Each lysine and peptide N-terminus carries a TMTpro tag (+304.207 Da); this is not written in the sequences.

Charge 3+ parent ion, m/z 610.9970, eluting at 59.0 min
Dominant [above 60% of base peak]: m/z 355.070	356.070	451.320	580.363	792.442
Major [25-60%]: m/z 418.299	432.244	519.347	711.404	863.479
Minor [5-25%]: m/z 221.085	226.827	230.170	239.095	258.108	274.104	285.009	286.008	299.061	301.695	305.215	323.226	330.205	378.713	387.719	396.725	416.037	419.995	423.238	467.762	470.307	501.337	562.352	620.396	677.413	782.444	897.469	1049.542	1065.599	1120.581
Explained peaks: 258.108 is int. DAA; 274.104 is int. TGD; 305.215 is whole tag; 418.299 is b1; 451.320 is y1; 501.337 is b2-H2O; 519.347 is b2; 562.352 is y2-H2O; 580.363 is y2; 620.396 is b3; 677.413 is b4; 711.404 is y3; 782.444 is y4; 792.442 is b5; 863.479 is b6; 897.469 is y5; 1049.542 is b8; 1120.581 is b9
Top hit: LTTGDAADAMEK [99%]
Precursor mass error: +0.1 ppm
Matched intensity: 54%
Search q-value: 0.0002
Observed mass: 1829.969 Da
Residues whose order the peaks leave open: none

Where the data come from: Proteins were cut into peptides with trypsin. Instrument used: Orbitrap Fusion Lumos.